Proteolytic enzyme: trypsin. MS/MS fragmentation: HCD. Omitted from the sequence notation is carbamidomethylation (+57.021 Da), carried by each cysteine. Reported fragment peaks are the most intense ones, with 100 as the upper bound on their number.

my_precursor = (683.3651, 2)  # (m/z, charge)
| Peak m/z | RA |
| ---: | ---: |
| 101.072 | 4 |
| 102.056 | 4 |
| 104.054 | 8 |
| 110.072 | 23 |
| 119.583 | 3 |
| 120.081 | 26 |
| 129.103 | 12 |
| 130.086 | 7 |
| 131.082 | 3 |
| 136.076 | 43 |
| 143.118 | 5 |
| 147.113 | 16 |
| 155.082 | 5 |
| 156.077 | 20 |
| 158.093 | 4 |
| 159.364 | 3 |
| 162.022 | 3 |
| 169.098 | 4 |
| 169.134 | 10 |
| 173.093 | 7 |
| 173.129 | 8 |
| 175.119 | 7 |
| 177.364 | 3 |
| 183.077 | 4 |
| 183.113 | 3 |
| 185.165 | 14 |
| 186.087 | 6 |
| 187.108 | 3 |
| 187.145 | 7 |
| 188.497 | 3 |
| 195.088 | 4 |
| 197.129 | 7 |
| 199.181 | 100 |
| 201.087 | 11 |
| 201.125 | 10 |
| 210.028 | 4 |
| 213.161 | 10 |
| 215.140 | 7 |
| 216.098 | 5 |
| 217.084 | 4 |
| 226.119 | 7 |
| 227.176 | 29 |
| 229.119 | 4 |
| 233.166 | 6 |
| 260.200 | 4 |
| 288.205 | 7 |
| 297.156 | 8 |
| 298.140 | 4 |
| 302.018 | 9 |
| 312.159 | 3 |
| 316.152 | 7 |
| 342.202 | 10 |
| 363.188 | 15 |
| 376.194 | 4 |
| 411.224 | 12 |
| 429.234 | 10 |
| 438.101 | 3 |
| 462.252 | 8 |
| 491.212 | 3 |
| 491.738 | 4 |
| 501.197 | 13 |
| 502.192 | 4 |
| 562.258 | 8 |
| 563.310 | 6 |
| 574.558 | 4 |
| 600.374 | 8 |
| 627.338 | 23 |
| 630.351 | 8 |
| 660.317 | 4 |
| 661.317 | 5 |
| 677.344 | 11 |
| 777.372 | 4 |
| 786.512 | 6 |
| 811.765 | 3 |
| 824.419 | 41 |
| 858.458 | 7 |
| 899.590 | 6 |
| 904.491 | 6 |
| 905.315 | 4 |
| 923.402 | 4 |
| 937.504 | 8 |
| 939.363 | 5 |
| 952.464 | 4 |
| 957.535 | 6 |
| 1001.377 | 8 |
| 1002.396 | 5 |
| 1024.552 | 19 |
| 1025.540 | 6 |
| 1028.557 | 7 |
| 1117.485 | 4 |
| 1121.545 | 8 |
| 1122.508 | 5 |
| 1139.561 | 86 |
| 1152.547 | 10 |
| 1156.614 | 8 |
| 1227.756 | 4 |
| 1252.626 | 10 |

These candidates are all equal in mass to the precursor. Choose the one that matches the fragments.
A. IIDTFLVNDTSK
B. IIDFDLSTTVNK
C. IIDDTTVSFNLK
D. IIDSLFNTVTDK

Option D. Matched b and y ions per candidate: 6 for A, 5 for B, 6 for C and 13 for D.

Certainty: very strong, 99%
Annotated peaks: 120.081 = imm F, 129.103 = y1-H2O, 130.086 = y1-NH3, 147.113 = y1, 173.129 = int SL-CO, 183.113 = int SL-H2O, 199.181 = a2, 201.125 = int SL, 216.098 = int NT, 217.084 = int TD, 227.176 = b2, 229.119 = int ID, 298.140 = int IDS-H2O, 316.152 = int IDS, 342.202 = b3, 363.188 = y3, 411.224 = b4-H2O, 429.234 = b4, 462.252 = y4, 563.310 = y5, 660.317 = y6-NH3, 677.344 = y6, 824.419 = y7, 904.491 = b8, 937.504 = y8, 1121.545 = y10-H2O, 1139.561 = y10, 1252.626 = y11